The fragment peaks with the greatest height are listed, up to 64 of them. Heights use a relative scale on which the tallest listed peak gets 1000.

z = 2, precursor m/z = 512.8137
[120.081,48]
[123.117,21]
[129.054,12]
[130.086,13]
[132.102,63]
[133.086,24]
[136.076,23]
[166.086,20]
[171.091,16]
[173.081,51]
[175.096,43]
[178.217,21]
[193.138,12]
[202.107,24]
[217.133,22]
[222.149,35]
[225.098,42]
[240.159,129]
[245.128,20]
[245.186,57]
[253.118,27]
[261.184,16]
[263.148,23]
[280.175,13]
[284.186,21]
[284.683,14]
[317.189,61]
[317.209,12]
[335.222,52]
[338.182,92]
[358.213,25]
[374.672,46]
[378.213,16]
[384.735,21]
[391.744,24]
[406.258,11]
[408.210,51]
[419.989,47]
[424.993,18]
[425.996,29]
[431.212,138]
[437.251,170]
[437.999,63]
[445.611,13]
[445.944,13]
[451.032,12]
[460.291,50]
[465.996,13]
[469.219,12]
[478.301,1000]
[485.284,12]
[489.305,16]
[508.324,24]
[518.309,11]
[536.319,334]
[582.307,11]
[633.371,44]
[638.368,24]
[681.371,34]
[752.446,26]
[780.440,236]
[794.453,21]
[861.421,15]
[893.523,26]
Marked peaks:
| m/z | ion |
|---|---|
| 120.081 | imm F |
| 132.102 | y1 |
| 225.098 | b2 |
| 245.186 | y2 |
| 317.189 | b6++ |
| 338.182 | b3 |
| 358.213 | PFL internal |
| 437.251 | b4 |
| 489.305 | y4 |
| 508.324 | a5 |
| 518.309 | b5-H2O |
| 536.319 | b5 |
| 633.371 | b6 |
| 752.446 | a7 |
| 780.440 | b7 |
| 893.523 | b8 |
First choice: SHLVVPFLL - very strong, 99%
Modified residues: none
Chemical formula: C51H81N11O11
Monoisotopic mass: 1023.6117 Da
Mass error: +1.1 ppm
Intensity explained: 35%
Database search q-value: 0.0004
Taxon: Homo sapiens
Measured neutral mass: 1023.613 Da
Residues whose order the peaks leave open: S1-H2

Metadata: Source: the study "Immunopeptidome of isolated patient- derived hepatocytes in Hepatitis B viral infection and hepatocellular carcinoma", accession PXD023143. The origin of the sample is Homo sapiens. Experimental condition: extract: HLA-I bound peptides (immunoprecipitation). Protease: none. Instrument: Orbitrap Fusion Lumos; fragmentation: HCD.